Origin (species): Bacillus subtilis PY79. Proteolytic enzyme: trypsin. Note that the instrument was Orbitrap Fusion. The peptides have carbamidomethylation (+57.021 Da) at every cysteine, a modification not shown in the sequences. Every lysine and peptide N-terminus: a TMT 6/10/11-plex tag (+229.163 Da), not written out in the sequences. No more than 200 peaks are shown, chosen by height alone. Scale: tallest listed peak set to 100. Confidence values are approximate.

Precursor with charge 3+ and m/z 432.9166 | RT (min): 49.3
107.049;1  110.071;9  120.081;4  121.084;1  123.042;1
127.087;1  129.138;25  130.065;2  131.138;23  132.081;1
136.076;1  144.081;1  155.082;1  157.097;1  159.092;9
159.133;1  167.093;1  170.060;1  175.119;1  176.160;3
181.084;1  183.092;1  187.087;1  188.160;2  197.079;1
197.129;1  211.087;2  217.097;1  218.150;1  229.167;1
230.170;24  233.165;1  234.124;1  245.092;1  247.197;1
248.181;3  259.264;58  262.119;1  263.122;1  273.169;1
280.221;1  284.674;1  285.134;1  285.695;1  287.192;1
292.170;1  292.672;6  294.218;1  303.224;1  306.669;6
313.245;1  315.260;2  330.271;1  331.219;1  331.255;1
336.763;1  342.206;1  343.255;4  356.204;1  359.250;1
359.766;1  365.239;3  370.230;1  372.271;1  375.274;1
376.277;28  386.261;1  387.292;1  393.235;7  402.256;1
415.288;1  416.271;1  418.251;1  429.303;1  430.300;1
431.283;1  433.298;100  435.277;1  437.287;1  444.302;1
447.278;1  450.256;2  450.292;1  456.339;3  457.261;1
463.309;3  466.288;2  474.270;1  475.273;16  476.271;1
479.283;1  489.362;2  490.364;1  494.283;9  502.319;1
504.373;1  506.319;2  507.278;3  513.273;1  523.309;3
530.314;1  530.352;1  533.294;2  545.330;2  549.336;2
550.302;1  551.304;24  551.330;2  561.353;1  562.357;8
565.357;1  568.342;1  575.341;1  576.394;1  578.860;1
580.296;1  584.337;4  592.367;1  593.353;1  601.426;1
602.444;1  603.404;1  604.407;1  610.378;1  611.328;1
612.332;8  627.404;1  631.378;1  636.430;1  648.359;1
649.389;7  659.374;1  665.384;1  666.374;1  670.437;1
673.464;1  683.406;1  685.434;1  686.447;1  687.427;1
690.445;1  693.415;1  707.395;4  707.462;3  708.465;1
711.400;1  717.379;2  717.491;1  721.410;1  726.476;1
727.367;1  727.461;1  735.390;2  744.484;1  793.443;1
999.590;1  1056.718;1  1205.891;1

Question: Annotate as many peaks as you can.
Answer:
ion	m/z
y1	376.277
y2	562.357
y3	649.389
b1	393.235
b2	494.283
b3	551.304
b4	648.359
b5	735.390
y1-NH3	359.250
y2-NH3	545.330
y2-NH3++	273.169
y3-H2O	631.378
b3-H2O	533.294
b5-H2O	717.379
a1	365.239
a2	466.288
a3	523.309
a5	707.395
immonium Y	136.076
immonium W	159.092
intact tag	230.170
reporter ion	129.138
reporter ion	131.138

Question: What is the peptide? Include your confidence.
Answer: YTGPSWK
Confidence: 0.99

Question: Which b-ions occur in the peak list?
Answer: b1, b2, b3, b4 and b5.

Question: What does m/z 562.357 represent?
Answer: Ion: y2. m/z: 562.357. Corresponds to the last 2 residues (WK), charge 1+.

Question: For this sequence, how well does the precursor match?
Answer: Referenced to the computed m/z of 432.9166, the error is 0.0 ppm.